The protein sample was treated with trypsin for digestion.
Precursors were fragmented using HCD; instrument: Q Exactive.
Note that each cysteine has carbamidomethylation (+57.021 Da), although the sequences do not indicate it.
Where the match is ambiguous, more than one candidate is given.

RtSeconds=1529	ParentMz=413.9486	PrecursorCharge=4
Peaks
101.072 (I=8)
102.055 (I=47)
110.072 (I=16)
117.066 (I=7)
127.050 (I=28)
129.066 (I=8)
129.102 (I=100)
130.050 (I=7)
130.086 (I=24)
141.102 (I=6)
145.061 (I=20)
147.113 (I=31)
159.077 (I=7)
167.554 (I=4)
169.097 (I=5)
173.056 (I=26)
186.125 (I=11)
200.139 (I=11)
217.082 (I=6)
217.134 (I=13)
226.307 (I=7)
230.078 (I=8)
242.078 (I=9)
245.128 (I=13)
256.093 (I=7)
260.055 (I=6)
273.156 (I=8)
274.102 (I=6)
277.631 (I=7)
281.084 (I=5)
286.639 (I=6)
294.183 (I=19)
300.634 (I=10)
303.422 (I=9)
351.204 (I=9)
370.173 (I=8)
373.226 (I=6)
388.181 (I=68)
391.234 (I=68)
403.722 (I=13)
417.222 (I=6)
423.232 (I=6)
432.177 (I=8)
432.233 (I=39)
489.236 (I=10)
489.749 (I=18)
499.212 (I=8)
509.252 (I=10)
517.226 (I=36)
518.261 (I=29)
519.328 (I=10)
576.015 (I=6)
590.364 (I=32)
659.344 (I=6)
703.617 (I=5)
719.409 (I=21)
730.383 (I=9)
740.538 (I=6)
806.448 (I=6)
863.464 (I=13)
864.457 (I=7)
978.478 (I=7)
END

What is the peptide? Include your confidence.
KGSDETGDGSEAKPFK
Estimated confidence: secure, 99%

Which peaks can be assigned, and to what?
* 102.06 = immonium E
* 117.07 = int. GS-CO
* 127.05 = int. GS-H2O
* 129.10 = y1-H2O
* 130.09 = y1-NH3
* 145.06 = int. GS
* 147.11 = y1
* 159.08 = int. TG
* 169.10 = b2-NH3
* 173.06 = int. GD
* 186.13 = b2
* 200.14 = int. AK
* 217.08 = int. SE
* 217.13 = int. PF-CO
* 230.08 = int. GDG
* 245.13 = int. PF
* 256.09 = int. TGD-H2O
* 273.16 = b3
* 274.10 = int. TGD
* 294.18 = y2
* 300.63 = b6-H2O 2+
* 351.20 = y6-H2O 2+
* 370.17 = b4-H2O
* 373.23 = y3-H2O
* 388.18 = b4
* 391.23 = y3
* 403.72 = y7 2+
* 423.23 = y8-H2O 2+
* 432.23 = y8 2+
* 489.75 = y9 2+
* 499.21 = b5-H2O
* 509.25 = y10-H2O 2+
* 517.23 = b5
* 518.26 = y10 2+
* 519.33 = y4
* 590.36 = y5
* 719.41 = y6
* 806.45 = y7
* 863.46 = y8
* 978.48 = y9

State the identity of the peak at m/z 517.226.
Peak m/z 517.226 -> b5: the first 5 residues (KGSDE), charge 1+.